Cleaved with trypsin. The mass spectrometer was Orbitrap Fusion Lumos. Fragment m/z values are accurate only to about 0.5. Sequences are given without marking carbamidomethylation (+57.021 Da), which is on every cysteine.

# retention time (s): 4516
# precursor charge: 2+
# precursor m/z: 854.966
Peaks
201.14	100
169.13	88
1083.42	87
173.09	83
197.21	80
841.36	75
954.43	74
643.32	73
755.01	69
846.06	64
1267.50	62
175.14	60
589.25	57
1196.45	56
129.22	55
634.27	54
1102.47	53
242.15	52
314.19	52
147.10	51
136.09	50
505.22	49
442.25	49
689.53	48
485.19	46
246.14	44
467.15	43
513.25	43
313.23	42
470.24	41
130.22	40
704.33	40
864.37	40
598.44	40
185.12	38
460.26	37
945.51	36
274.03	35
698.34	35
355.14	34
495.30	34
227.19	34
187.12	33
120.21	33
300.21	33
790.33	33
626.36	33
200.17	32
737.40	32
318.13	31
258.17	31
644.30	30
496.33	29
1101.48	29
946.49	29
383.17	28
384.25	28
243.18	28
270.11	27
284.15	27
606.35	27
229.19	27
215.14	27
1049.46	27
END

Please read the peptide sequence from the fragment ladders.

The precursor has m/z 854.966 and charge 2+, which gives a neutral mass of 1707.917 Da.

We read the y series from the C-terminus, starting from water plus a proton (19.018):
y1 175.14: +156.12 = R
y2 246.14: +71.00 = A
y4 460.26: +214.12 = tentatively D + V, or L/I + T, order unknown
y5 589.25: +128.99 = E
y6 704.33: +115.08 = D
y7 841.36: +137.03 = H
y8 954.43: +113.07 = L/I
y9 1083.42: +128.99 = E
y10 1196.45: +113.03 = L/I
y11 1267.50: +71.05 = A
Last y ion to whole peptide (MH+): 441.42 = a gap (residues unknown)

b ladder as read from the N-terminus, with a proton (1.007) as the base:
b2 201.14: +200.13 = tentatively A + E, or L/I + S, or T + V, order unknown
b3 314.19: +113.05 = L/I
b4 442.25: +128.06 = K/Q
b5 513.25: +71.00 = A
b6 626.36: +113.11 = L/I

The steps fix <gap 200.13>L(K/Q)ALELHDE<gap 214.12>AR, where a mass stands for residues that they leave open. Read L as L or I.

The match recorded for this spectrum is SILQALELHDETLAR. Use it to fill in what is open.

200.13: SI, 200.116 by calculation
214.12: TL, 214.132 by calculation
Its calculated mass is 1707.916 Da, and the precursor gives 1707.917.

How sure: 99%
Peaks accounted for:
mz,ion
175.14,y1
246.14,y2
460.26,y4
589.25,y5
704.33,y6
841.36,y7
954.43,y8
1083.42,y9
1196.45,y10
1267.50,y11
634.27,y11++
698.34,y12++
755.01,y13++
201.14,b2
314.19,b3
442.25,b4
513.25,b5
626.36,b6
229.19,y2-NH3
495.30,b5-H2O
173.09,a2
846.06,prec-H2O++